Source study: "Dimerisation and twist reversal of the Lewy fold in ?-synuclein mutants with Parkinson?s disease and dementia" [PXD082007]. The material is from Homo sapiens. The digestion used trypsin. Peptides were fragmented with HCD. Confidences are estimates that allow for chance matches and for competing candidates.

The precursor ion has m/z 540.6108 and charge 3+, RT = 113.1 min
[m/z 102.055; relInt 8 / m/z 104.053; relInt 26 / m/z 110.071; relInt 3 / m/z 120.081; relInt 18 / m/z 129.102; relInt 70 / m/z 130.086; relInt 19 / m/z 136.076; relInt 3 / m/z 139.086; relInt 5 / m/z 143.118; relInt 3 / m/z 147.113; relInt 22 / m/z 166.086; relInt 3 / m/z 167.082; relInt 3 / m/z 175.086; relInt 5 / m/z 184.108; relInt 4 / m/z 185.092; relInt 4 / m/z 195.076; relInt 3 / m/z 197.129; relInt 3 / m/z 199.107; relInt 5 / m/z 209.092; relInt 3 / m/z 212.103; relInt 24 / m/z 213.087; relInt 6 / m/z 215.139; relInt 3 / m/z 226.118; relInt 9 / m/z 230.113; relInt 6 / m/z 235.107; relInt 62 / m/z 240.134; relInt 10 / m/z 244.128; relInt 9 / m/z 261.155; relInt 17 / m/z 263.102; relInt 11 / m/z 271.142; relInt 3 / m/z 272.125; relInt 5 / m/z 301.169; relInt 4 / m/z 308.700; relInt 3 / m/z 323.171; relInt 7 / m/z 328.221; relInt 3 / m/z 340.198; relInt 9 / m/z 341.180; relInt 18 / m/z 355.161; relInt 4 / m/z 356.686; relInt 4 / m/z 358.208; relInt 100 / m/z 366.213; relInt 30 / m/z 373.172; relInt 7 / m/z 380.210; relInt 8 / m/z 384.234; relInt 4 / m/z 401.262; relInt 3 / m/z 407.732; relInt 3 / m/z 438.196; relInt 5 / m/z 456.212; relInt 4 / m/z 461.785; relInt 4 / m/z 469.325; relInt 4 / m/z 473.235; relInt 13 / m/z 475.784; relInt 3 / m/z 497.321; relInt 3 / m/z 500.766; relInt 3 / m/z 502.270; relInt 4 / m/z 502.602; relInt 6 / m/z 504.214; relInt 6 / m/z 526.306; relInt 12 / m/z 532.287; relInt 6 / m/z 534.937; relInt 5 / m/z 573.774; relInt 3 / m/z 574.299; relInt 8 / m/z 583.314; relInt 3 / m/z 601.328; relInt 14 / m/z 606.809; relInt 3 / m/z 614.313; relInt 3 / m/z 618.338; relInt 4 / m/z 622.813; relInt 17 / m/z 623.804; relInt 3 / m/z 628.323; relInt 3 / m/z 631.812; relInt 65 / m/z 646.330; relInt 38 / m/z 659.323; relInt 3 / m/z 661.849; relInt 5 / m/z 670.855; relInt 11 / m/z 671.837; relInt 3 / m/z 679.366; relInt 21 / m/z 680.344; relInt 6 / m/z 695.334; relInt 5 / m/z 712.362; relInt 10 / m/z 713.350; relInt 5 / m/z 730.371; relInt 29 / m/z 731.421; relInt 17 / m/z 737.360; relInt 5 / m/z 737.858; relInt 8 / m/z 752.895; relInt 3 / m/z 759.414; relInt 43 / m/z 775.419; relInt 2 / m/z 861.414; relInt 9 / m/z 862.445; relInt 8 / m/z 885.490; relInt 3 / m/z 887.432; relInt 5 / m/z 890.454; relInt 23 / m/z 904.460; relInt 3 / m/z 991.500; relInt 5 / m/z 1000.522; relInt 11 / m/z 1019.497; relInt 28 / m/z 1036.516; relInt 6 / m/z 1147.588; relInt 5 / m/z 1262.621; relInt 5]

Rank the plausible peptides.
DFIRNLMEKDPNK, very high, 99%

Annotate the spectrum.
mz,ion
358.208,y_3
129.102,y_1-18
631.812,b_10^2
235.107,a_2
759.414,b_6
646.330,b_5
730.371,y_6
1019.497,b_8
104.053,immonium M
212.103,int. PN
890.454,b_7
147.113,y_1
679.366,y_11^2
130.086,y_1-17
120.081,immonium F
341.180,y_3-17
731.421,a_6
261.155,y_2
601.328,y_5
473.235,y_4
263.102,b_2
670.855,y_11-17^2
712.362,y_6-18
244.128,y_2-17
861.414,y_7
340.198,y_3-18
574.299,b_9^2
380.210,b_6^2
737.858,b_12^2 M+1
102.055,immonium E
373.172,int. EKD
532.287,b_4
680.344,b_11^2
213.087,int. DP
504.214,int. MEKD
502.602,y_12^3 M+1
991.500,a_8
1262.621,b_10
534.937,prec-17^3
737.360,b_12^2
1147.588,b_9
713.350,y_6-17
618.338,a_5
384.234,int. IRN
184.108,int. PN-28
456.212,y_4-17
502.270,y_12^3
301.169,y_5^2
356.686,y_6-18^2
355.161,int. EKD-18
185.092,int. DP-28
614.313,y_10-17^2
628.323,b_5-18
497.321,int. IRNL
752.895,y_12^2
583.314,y_5-18